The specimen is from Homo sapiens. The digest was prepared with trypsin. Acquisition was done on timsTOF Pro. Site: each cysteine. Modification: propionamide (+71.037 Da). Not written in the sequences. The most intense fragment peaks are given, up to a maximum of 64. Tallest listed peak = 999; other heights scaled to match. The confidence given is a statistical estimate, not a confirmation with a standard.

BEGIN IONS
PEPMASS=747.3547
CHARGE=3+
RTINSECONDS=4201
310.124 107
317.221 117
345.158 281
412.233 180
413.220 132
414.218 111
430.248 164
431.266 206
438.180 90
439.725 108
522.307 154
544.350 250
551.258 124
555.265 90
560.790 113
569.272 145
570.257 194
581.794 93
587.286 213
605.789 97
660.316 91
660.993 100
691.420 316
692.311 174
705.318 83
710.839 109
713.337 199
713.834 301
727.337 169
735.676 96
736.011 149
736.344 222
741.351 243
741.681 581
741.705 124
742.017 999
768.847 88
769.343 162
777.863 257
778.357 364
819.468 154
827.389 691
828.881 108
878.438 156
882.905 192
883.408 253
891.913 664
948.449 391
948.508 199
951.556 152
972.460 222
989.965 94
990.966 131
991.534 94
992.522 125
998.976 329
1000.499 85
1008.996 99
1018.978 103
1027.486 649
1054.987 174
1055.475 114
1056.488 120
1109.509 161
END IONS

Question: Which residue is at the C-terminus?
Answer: Arginine [R].

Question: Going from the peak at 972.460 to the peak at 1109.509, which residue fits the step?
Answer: Gap of 137.049 observed, consistent with residue mass 137.059 for histidine (H).

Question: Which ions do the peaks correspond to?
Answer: 522.31 [y4], 972.46 [y7], 1109.51 [y8], 555.27 [y8^2], 605.79 [y9^2], 713.34 [y11^2], 777.86 [y12^2], 827.39 [y13^2], 891.91 [y14^2], 948.45 [y15^2], 998.98 [y16^2], 1027.49 [y17^2], 345.16 [b3], 587.29 [b5], 768.85 [y12-H2O^2], 769.34 [y12-NH3^2], 882.91 [y14-H2O^2], 883.41 [y14-NH3^2], 989.97 [y16-H2O^2], 1018.98 [y17-NH3^2], 569.27 [b5-H2O], 741.35 [precursor-H2O^3], 741.68 [precursor-NH3^3], 713.83 [y11^2 isotope], 742.02 [precursor-NH3^3 isotope], 778.36 [y12^2 isotope]

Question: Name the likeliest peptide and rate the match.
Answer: WGTIEVENTTHCEFAYLR (confidence 0.99)